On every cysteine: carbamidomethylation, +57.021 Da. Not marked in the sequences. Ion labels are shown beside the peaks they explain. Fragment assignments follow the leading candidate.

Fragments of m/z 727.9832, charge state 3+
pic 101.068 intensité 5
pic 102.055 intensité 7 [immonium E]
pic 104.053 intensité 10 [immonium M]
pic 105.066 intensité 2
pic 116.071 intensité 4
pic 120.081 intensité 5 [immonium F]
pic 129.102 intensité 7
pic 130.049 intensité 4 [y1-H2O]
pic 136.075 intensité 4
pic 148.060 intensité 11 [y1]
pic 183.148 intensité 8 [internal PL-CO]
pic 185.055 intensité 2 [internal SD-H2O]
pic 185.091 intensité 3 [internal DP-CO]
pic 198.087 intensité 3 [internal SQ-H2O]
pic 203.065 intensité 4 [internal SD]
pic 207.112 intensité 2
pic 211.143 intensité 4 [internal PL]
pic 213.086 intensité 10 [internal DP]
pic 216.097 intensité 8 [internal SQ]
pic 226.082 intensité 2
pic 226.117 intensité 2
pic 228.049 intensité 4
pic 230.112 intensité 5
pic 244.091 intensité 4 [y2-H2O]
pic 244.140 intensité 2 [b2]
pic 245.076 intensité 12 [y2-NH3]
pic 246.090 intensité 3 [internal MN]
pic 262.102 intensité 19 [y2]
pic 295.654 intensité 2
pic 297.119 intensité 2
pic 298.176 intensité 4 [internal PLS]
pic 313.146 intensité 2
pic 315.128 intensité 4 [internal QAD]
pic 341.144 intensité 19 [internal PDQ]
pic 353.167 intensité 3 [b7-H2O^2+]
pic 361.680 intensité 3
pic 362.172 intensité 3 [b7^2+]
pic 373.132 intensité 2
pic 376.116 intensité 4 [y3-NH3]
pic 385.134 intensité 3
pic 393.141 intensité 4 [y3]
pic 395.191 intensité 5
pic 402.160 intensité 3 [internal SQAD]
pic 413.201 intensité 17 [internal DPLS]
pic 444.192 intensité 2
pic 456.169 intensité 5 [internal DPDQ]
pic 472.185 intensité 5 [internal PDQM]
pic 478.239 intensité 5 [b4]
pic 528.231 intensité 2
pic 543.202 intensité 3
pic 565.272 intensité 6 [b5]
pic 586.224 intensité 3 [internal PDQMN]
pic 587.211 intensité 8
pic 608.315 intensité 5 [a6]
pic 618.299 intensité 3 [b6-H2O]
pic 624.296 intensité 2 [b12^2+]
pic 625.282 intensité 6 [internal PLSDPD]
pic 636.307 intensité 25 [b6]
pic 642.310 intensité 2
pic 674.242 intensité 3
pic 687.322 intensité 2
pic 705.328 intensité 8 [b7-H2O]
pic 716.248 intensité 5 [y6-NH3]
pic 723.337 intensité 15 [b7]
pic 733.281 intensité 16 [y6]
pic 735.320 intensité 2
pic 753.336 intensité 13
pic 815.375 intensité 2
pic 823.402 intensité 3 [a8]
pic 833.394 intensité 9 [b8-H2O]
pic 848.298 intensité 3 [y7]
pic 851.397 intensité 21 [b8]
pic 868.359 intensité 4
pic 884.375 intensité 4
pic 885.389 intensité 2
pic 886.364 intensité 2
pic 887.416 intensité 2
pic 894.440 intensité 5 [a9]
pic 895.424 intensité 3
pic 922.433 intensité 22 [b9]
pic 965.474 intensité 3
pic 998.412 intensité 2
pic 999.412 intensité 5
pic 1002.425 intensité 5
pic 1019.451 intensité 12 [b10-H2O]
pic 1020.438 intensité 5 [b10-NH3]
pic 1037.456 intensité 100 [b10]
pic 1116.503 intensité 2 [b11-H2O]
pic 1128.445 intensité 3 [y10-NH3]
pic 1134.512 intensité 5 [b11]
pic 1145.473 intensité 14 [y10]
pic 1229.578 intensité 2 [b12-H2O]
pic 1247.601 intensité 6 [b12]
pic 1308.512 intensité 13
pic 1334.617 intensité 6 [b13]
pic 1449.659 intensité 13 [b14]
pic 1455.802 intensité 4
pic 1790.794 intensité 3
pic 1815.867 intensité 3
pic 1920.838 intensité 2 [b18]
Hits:
#1 SRSFSASQADPLSDPDQMNE (99%)
Mods: none; Molecular formula: C88H136N26O37S; Theoretical neutral mass: 2180.9280 Da; Intensity explained: 78%; Backbone bonds with an ion: 15 of 19; Protein match: Pro-glucagon (GCG, P01275); Residues: 30-49; Organism: Homo sapiens; Measured neutral mass: 2180.928 Da; Order not shown by the fragments: S1-R2, S3-F4, P15-Q17

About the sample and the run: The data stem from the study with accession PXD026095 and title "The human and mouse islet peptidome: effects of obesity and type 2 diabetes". The study's record names Homo sapiens and Mus musculus. Proteolytic digestion was not part of the sample preparation. Spectrometer: Q Exactive.